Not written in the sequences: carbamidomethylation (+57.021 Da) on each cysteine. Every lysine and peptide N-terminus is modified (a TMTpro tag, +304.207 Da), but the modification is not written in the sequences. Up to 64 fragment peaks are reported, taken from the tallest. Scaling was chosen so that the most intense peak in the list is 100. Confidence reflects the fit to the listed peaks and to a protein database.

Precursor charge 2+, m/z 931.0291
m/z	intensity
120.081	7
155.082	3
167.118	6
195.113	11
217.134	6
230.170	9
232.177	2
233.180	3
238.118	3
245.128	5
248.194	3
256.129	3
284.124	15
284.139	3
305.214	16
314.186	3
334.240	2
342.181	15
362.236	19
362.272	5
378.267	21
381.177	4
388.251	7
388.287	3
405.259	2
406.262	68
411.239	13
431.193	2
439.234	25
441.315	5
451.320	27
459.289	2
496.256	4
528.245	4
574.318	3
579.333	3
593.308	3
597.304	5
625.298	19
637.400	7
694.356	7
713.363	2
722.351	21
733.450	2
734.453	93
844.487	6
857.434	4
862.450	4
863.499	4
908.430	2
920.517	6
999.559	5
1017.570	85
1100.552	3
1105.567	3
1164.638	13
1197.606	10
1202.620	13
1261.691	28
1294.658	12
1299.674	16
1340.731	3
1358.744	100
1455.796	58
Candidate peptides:
1. TPPPFPGEPWK: confident, 99%
Modifications: only the fixed ones | Molecular formula: C78[13C]14H135N15[15N]4O21 | Precursor error: +0.3 ppm | Bonds covered: 10 of 10 | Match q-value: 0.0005 | Protein's organism: Homo sapiens | Residues whose order the peaks leave open: none
Annotated peaks:
m/z 120.08: imm. F
m/z 155.08: internal PG
m/z 167.12: internal PP-CO
m/z 195.11: internal PP
m/z 217.13: internal PF-CO
m/z 245.13: internal PF
m/z 284.12: internal PGE
m/z 284.14: internal PW
m/z 305.21: intact tag
m/z 342.18: internal PPF
m/z 378.27: a1
m/z 381.18: internal PGEP
m/z 406.26: b1
m/z 431.19: internal FPGE
m/z 439.23: internal PPPF
m/z 451.32: y1
m/z 496.26: internal PPFPG
m/z 528.25: internal PFPGE
m/z 593.31: internal PPPFPG
m/z 625.30: internal PPFPGE
m/z 637.40: y2
m/z 734.45: y3
m/z 844.49: b5
m/z 863.50: y4
m/z 920.52: y5
m/z 999.56: y6-H2O
m/z 1017.57: y6
m/z 1164.64: y7
m/z 1261.69: y8
m/z 1340.73: y9-H2O
m/z 1358.74: y9
m/z 1455.80: y10

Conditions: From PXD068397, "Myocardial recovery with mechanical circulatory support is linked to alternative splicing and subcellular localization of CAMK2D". Species of origin: Homo sapiens. Digestion: trypsin. Measured on Q Exactive HF-X. Processing: isotope clusters collapsed and converted to charge 1; other peaks left as measured.